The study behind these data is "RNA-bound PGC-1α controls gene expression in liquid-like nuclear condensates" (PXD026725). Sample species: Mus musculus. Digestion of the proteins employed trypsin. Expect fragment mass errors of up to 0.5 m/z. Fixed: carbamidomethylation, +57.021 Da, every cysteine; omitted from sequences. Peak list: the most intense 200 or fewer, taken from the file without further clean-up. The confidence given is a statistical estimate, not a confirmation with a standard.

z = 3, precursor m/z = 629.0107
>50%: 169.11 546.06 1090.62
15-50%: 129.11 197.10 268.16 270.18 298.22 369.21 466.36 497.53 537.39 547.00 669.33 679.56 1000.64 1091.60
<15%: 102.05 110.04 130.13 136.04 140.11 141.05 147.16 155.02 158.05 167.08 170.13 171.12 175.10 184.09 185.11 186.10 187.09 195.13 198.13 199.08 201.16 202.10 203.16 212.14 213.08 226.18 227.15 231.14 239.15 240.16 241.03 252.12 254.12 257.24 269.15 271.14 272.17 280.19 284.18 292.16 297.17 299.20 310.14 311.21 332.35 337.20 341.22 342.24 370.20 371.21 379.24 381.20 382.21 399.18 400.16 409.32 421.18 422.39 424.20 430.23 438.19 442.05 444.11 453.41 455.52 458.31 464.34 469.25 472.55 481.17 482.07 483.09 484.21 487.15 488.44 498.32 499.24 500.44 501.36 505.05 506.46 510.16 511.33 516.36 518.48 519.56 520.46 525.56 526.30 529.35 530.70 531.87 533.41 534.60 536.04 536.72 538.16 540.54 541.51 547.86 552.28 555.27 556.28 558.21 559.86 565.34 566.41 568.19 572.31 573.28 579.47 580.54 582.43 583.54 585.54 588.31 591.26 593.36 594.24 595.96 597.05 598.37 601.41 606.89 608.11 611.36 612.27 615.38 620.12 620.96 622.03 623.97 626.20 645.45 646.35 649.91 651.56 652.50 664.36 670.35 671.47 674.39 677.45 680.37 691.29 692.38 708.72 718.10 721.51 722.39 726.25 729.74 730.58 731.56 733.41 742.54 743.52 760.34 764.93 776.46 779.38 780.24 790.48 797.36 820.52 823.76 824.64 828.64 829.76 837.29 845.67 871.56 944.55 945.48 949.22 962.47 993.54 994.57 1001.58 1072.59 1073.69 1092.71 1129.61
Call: ETPVTPAVPPVKNPSSHK
Probability: 0.99
Chemical formula: C84H137N23O26
Monoisotopic mass: 1884.0105 Da
Explained intensity: 23%
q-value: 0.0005
Protein's organism: Mus musculus
Observed mass: 1884.010 Da
Marked peaks: 546.06 y10^2+, 1090.62 y10, 1091.60 y10 M+1, 679.56 y13^2+, 129.11 y1-18, 497.53 y9^2+, 669.33 y6, 555.27 y5, 993.54 y9, 110.04 immonium H, 213.08 b2-18, 203.16 a2, 994.57 y9 M+1, 147.16 y1, 284.18 y2, 458.31 y4, 670.35 y6 M+1, 231.14 b2